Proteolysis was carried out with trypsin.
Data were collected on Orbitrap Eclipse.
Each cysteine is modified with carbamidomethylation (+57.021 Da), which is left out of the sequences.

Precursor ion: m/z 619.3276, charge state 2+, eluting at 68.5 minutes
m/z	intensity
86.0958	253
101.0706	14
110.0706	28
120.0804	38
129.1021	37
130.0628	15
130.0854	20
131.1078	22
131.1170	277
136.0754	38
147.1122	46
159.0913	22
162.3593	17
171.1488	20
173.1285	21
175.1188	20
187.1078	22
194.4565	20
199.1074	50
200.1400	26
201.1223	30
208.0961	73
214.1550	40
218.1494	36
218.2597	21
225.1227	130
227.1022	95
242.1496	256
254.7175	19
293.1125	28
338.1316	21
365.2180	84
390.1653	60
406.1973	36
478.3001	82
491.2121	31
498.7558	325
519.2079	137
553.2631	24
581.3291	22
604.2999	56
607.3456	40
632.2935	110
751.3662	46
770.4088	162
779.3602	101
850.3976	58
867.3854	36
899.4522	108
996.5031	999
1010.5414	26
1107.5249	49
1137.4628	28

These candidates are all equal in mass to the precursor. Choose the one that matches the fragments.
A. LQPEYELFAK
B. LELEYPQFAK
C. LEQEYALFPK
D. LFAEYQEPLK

A
Totals of matched b and y ions: 10 for A, 3 for B, 1 for C and 1 for D.

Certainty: firm
Peaks accounted for: 86.0958 is imm L/I | 101.0706 is imm Q | 120.0804 is imm F | 129.1021 is y1-H2O | 130.0854 is y1-NH3 | 136.0754 is imm Y | 147.1122 is y1 | 199.1074 is internal-PE-CO | 200.1400 is y2-H2O | 201.1223 is y2-NH3 | 214.1550 is a2 | 218.1494 is y2 | 225.1227 is b2-NH3 | 227.1022 is internal-PE | 242.1496 is b2 | 293.1125 is internal-EY | 365.2180 is y3 | 390.1653 is internal-PEY | 406.1973 is internal-YEL | 478.3001 is y4 | 498.7558 is y8 2+ | 519.2079 is internal-PEYE | 553.2631 is internal-YELF | 607.3456 is y5 | 632.2935 is internal-PEYEL | 770.4088 is y6 | 779.3602 is internal-PEYELF | 899.4522 is y7 | 996.5031 is y8 | 1107.5249 is y9-NH3